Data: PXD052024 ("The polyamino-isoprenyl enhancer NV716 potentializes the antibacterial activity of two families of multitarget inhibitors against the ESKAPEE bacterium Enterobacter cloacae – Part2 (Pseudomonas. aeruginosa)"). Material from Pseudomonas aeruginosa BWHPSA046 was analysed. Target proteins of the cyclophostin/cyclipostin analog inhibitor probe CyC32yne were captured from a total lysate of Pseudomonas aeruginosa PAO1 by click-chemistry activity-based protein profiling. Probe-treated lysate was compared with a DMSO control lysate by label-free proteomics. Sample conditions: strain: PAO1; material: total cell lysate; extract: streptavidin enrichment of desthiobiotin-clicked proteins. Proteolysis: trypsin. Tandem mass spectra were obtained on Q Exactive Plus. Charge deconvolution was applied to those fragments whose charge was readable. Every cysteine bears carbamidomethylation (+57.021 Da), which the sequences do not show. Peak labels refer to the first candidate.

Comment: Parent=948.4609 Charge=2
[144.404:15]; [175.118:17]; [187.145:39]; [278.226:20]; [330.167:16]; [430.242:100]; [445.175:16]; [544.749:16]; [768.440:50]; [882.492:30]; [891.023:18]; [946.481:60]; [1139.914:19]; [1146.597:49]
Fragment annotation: 175.12 (y1), 430.24 (y4), 768.44 (y7), 882.49 (y8), 1146.60 (y10), 330.17 (b3), 187.15 (a2)
First choice: TIDASDFYTNPIQPSAR [0.90]
Modified residues: none | Chemical formula: C83H126N22O29 | Precursor mass error: +0.6 ppm | Share of listed intensity explained: 65% | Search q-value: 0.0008 | Measured neutral mass: 1894.907 Da | Order taken from the database: T1-D3, A4-F7, Y8-T9, P11-Q13, P14-A16